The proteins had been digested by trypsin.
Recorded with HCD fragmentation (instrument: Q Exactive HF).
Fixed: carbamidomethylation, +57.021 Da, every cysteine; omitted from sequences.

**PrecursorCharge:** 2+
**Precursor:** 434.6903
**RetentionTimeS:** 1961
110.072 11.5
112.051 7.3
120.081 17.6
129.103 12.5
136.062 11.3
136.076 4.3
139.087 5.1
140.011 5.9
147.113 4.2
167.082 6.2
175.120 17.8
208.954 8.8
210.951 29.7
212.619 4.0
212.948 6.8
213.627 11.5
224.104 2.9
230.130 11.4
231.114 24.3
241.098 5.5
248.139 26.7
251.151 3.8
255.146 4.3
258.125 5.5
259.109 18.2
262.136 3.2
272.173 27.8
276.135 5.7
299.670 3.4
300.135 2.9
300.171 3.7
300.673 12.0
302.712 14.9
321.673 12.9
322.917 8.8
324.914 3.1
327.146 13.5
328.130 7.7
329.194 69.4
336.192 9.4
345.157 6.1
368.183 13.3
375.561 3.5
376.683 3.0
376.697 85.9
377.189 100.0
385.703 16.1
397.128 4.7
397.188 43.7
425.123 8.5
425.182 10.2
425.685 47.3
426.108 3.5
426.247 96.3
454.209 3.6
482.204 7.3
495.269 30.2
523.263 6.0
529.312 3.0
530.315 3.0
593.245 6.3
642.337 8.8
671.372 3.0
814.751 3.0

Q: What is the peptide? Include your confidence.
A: QFS(+79.97)PGPR [0.99]

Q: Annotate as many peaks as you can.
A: 120.081 -> F immonium | 175.120 -> y1 | 213.627 -> y4²⁺ | 248.139 -> a2 | 255.146 -> y2-NH3 | 258.125 -> b2-H2O | 259.109 -> b2-NH3 | 272.173 -> y2 | 276.135 -> b2 | 321.673 -> y6-H3PO4²⁺ | 329.194 -> y3 | 345.157 -> b3-H3PO4 | 385.703 -> parent-H3PO4²⁺ | 425.123 -> b3-H2O | 425.685 -> parent-H2O²⁺ | 426.108 -> b3-NH3 | 426.247 -> y4 | 495.269 -> y5-H3PO4 | 593.245 -> y5 | 642.337 -> y6-H3PO4

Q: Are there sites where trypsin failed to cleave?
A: No missed cleavages.

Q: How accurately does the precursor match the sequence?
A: The expected m/z is 434.6893, making the error +2.3 ppm.

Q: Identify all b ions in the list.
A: b2.

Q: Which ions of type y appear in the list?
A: y1, y2, y3, y4 and y5.